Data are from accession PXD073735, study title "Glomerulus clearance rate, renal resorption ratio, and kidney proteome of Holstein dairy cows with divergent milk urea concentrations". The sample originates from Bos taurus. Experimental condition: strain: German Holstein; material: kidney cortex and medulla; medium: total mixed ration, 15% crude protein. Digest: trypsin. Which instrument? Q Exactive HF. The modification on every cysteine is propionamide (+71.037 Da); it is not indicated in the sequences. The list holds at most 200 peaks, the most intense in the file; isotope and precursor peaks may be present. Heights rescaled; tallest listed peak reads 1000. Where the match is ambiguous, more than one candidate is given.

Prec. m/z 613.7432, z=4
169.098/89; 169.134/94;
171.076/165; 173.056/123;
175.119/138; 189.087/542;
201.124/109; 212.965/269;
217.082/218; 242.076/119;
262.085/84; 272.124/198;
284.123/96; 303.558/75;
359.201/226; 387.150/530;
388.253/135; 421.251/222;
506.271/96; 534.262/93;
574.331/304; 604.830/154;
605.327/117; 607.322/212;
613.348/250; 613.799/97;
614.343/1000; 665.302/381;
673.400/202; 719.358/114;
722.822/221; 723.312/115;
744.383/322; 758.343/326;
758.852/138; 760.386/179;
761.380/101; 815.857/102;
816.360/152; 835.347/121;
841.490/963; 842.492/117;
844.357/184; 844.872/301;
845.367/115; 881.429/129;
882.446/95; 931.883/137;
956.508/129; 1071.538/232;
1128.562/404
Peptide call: SEDGSDCGDADFDWHHTFPSR
Confidence in the match: 0.99
Explained intensity: 31%
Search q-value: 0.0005
Species: Bos taurus
Residues whose order the peaks leave open: S1-E2, D3-C7, F12-D13, P19-S20
Fragment ions: 189.087 is a2, 665.302 is y10^2, 758.343 is y12^2, 744.383 is y6, 359.201 is y3, 722.822 is y11^2, 217.082 is b2, 607.322 is y5, 844.357 is y14^2, 816.360 is y13^2 M+1, 175.119 is y1, 881.429 is y7, 835.347 is y14-H2O^2, 815.857 is y13^2, 506.271 is y4, 534.262 is y8^2
Looks chimeric with: VGDDPAVWQLK, 2+, precursor 614.32. Ions: 272.124 is b3, 387.150 is b4, 388.253 is y3, 574.331 is y4, 673.400 is y5, 841.490 is y7, 1128.562 is y10